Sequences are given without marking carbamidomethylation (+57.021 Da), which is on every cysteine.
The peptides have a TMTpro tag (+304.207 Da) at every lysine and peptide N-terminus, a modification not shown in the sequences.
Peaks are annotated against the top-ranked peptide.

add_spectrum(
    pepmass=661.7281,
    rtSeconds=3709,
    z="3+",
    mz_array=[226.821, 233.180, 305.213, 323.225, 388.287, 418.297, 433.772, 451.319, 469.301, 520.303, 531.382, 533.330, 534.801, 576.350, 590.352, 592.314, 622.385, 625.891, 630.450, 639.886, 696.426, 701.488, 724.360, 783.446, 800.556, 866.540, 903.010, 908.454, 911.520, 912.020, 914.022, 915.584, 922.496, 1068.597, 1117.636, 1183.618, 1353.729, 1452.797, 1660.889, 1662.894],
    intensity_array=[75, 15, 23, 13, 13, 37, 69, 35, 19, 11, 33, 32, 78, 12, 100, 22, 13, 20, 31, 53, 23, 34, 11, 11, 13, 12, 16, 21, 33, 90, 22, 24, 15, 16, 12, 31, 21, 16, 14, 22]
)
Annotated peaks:
y(5): 866.540
y(5)++: 433.772
y(7): 1068.597
y(7)++: 534.801
y(8): 1183.618
y(8)++: 592.314
y(10): 1353.729
y(11): 1452.797
y(12)++: 783.446
b(1): 418.297
b(2): 531.382
b(3): 630.450
b(4): 701.488
b(5): 800.556
b(6): 915.584
b(8): 1117.636
intact tag: 305.213
Leading candidate: LIVAVN[Deamidated]SDASTKR
Estimated confidence: 0.99
Next best: none in contention
Formula: C74[13C]14H153N19[15N]4O27 | Theoretical neutral mass: 1982.1657 Da | Error: -1.6 ppm | Bond coverage: 7 of 12 | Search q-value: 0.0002

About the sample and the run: Digest: trypsin. Source instrument: Orbitrap Fusion Lumos.